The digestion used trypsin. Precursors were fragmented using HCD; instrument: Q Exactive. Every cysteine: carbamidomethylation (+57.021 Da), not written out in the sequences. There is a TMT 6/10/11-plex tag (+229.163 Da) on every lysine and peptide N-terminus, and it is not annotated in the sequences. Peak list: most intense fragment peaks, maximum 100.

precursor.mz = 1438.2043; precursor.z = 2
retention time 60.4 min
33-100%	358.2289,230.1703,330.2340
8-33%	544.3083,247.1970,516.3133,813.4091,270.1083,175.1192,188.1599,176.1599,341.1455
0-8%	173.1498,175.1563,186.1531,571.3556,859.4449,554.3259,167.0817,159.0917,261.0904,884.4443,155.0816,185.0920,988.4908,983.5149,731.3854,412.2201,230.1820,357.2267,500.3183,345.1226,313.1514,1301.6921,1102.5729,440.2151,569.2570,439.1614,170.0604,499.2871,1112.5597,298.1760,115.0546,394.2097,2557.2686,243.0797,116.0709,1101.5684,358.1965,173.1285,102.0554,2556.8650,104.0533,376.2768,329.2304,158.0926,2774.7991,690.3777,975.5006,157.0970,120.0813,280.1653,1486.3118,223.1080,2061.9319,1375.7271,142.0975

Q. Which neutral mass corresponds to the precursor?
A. By the relation M = (m/z − 1.00728) × 2, M is 2874.394 Da.

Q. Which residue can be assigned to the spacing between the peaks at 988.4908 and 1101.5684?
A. Gap of 113.0776 observed, consistent with residue mass 113.0841 for leucine or isoleucine (L/I).

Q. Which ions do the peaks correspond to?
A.
175.1192 → y_1
571.3556 → y_5
731.3854 → y_6
859.4449 → y_7
988.4908 → y_8
1101.5684 → y_9
1301.6921 → y_11
358.2289 → b_1
544.3083 → b_2
813.4091 → b_5
884.4443 → b_6
983.5149 → b_7
1112.5597 → b_8
158.0926 → y_1-NH3
554.3259 → y_5-NH3
330.2340 → a_1
516.3133 → a_2
155.0816 → internal PG
157.0970 → internal PS-CO
167.0817 → internal PS-H2O
185.0920 → internal PS
243.0797 → internal EM-H2O
261.0904 → internal EM
270.1083 → internal PGD
280.1653 → internal PSI-H2O
298.1760 → internal PSI
341.1455 → internal PGDA
345.1226 → internal CPS
440.2151 → internal PGDAV
569.2570 → internal PGDAVE
102.0554 → imm(E)
104.0533 → imm(M)
159.0917 → imm(W)
230.1703 → intact tag

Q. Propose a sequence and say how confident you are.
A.
  QWPGDAVEMEMATVLEQCPSIVR 99%

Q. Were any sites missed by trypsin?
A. No site was missed.

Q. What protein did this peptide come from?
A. Tropomodulin-4 (Tmod4, Q9JLH8), residues 292 to 314.

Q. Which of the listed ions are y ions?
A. y1, y5, y6, y7, y8, y9 and y11.

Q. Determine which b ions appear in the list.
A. b1, b2, b5, b6, b7 and b8.